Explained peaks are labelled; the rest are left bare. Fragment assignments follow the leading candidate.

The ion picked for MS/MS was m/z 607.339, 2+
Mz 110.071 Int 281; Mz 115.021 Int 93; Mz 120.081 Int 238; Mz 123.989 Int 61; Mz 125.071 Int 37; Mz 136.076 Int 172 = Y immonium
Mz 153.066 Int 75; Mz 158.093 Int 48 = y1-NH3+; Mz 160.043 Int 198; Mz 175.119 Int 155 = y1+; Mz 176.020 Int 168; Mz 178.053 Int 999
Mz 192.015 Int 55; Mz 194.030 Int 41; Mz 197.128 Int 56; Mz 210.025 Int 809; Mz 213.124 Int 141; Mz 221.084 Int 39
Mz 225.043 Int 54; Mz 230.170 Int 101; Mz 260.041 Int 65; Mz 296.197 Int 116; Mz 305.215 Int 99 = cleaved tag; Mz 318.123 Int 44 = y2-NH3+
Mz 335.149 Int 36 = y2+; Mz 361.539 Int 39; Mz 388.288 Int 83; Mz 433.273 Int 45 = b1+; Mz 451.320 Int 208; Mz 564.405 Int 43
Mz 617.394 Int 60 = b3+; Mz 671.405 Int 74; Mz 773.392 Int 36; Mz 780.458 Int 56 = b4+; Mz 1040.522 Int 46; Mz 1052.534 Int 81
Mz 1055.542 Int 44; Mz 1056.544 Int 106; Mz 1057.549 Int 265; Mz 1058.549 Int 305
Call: [TMTpro]-QIAYVC[Carbamidomethyl]R (prob. 90%)
PTMs: a TMTpro tag on the N-terminus and carbamidomethylation on C6; Elemental formula: C47[13C]7H89N13[15N]2O14S; Explained intensity: 13%; Measured neutral mass: 1212.663 Da; Residues the ladder does not order: I2-A3

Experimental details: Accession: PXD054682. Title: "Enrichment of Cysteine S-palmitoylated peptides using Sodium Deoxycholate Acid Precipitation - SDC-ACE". Organisms in this study: Acyrthosiphon pisum and Mus musculus. Sample details: material: tissue membrane protein fraction (pooled TMT mix of six tissues); tmt channels: kidney, heart, brain, liver, brown adipose tissue, white adipose tissue (2 replicates each), tissue mixture; extract: SDC-ACE enriched de-palmitoylated peptides; method: TMTpro labelling, high pH RP fractionation, Orbitrap Exploris 480, HCD; fraction: high pH fraction 04. Peptides were generated by digestion with trypsin. Fragmented by HCD.